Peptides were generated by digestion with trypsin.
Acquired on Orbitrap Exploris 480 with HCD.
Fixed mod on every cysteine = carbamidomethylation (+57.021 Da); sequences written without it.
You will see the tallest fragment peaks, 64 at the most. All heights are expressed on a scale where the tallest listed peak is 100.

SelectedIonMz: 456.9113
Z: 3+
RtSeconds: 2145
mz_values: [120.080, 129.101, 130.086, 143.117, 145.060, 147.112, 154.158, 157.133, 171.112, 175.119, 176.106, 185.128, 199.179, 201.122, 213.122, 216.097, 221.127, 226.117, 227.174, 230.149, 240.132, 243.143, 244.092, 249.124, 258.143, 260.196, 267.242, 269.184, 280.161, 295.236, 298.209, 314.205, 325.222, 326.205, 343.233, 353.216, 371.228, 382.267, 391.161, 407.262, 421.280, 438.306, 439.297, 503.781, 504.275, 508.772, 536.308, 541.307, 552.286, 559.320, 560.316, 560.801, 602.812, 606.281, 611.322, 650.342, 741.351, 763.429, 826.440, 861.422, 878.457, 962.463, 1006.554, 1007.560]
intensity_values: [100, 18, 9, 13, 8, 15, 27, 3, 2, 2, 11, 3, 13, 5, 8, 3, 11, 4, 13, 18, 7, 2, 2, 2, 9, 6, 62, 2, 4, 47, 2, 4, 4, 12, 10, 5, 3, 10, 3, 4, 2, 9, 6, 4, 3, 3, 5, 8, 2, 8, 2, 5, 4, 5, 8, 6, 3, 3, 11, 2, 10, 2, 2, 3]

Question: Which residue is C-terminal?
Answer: K = lysine.

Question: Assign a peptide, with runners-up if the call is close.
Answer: FTNKDINEFIK (very high)

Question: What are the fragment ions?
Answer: 120.08 (Imm-F), 129.10 (y1-18), 130.09 (y1-17), 147.11 (y1), 221.13 (a2), 249.12 (b2), 260.20 (y2), 391.16 (int. NEF), 407.26 (y3), 503.78 (y8(2+)), 536.31 (y4), 552.29 (y9-17(2+)), 560.80 (y9(2+)), 606.28 (b5), 611.32 (y10(2+)), 650.34 (y5), 763.43 (y6), 861.42 (y7-17), 878.46 (y7), 962.46 (b8), 1006.55 (y8)

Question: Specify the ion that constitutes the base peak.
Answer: It is Imm-F at m/z 120.080: the immonium ion of phenylalanine.

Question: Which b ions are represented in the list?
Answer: b2, b5 and b8.

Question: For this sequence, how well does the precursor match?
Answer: Computed m/z 456.9101, giving +2.6 ppm error.